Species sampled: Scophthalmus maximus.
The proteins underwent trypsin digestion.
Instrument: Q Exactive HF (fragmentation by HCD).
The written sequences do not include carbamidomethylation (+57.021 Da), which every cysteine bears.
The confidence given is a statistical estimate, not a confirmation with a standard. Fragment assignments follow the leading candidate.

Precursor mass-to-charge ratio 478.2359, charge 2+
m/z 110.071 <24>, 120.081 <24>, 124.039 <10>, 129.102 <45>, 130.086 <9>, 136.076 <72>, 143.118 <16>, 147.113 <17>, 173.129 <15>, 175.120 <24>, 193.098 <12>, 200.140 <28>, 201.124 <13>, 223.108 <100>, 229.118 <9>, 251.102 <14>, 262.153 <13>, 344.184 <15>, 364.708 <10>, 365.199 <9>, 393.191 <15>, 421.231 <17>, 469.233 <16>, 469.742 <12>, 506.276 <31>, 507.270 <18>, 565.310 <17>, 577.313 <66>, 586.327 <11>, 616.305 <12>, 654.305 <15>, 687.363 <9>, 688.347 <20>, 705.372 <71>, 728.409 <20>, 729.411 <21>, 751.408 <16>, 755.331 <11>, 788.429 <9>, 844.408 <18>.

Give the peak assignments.
136.076  imm Y
175.120  y1
223.108  a2
251.102  b2
262.153  y2
344.184  y6-H2O 2+
393.191  y3
469.233  precursor-H2O 2+
506.276  y4
577.313  y5
687.363  y6-H2O
688.347  y6-NH3
705.372  y6

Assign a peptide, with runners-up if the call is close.
SYQALMSR
Confidence in the match: 90%
Also possible: SYGAACAKK, 5%
The fragments do not clearly separate these candidates.